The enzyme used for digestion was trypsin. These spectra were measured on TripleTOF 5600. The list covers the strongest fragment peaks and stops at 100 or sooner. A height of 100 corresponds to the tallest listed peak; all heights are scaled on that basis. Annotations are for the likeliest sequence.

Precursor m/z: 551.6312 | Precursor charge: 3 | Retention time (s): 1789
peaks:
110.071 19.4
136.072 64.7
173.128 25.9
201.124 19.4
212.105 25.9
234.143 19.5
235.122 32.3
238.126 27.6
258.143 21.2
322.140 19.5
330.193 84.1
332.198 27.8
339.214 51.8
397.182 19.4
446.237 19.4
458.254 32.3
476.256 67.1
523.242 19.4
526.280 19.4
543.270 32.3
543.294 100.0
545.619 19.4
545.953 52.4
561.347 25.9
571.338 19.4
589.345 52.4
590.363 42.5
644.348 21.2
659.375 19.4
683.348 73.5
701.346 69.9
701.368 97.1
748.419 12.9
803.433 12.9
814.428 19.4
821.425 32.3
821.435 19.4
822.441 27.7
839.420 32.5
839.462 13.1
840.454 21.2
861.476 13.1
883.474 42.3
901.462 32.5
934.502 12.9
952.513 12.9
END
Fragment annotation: 110.07 is H immonium | 173.13 is internal SL-CO | 201.12 is internal SL | 212.11 is internal PN | 235.12 is b2 | 258.14 is y2-NH3 | 330.19 is b3-H2O | 332.20 is y3 | 397.18 is internal PNGQ | 446.24 is y4 | 458.25 is b4-H2O | 476.26 is b4 | 543.29 is y5 | 545.62 is prec-H2O^3 | 545.95 is prec-NH3^3 | 571.34 is b5-H2O | 589.35 is b5 | 644.35 is y6 | 683.35 is y7-H2O | 701.37 is y7 | 814.43 is y8 | 821.44 is b7-H2O | 883.47 is y9-H2O | 901.46 is y9 | 934.50 is b8-H2O | 952.51 is b8
Sequences that fit:
1) HPLQLYSLGTPNGQK [secure, 99%]
Elemental formula: C74H117N21O22 | Calculated monoisotopic mass: 1651.8682 Da | Backbone bonds with an ion: 10 of 14 | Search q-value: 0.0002 | Protein's organism: Escherichia coli | Stretches of unproven order: H1-P2, L3-Q4, G13-K15